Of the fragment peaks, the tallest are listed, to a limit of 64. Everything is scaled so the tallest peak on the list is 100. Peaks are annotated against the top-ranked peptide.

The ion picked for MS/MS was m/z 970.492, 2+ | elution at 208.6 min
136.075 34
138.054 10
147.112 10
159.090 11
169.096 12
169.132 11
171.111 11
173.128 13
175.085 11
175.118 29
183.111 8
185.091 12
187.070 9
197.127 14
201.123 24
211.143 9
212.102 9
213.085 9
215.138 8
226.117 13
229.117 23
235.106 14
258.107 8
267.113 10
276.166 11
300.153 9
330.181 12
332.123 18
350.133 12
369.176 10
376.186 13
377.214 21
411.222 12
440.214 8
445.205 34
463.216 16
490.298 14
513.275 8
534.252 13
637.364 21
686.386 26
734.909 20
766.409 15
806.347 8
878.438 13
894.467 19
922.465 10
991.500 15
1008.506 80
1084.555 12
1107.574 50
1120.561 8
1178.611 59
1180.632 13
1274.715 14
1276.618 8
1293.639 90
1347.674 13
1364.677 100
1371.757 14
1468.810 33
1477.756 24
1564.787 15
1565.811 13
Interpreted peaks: 175.12 (y1), 276.17 (y2), 377.21 (y3), 490.30 (y4), 637.36 (y5), 766.41 (y6), 894.47 (y7), 1008.51 (y8), 1107.57 (y9), 1178.61 (y10), 1293.64 (y11), 1364.68 (y12), 1477.76 (y13), 1564.79 (y14), 229.12 (b2), 376.19 (b3), 463.22 (b4), 1276.62 (y11-NH3), 445.21 (b4-H2O), 201.12 (a2), 171.11 (internal-AV), 187.07 (internal-AD), 197.13 (internal-LT-H2O), 215.14 (internal-LT), 235.11 (internal-FS), 258.11 (internal-QE), 300.15 (internal-LAD), 332.12 (internal-DFS-H2O), 350.13 (internal-DFS)
Candidates, best first:
1. LDFSLADAVNQEFLTTR: 0.99
Modifications: none; Molecular formula: C86H134N22O29; Theoretical neutral mass: 1938.9687 Da; Matched intensity: 63%; Cleavages seen: 15 of 16; Protein: Desmin (DES, P17661); Taxon: Homo sapiens; Order taken from the database: L1-D2

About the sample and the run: The sample was obtained from Homo sapiens. Recorded for this sample: material: saphenous vein tissue; clinical group: varicose vein; extract: 4 M guanidine hydrochloride extract. Spectra were acquired by HCD fragmentation.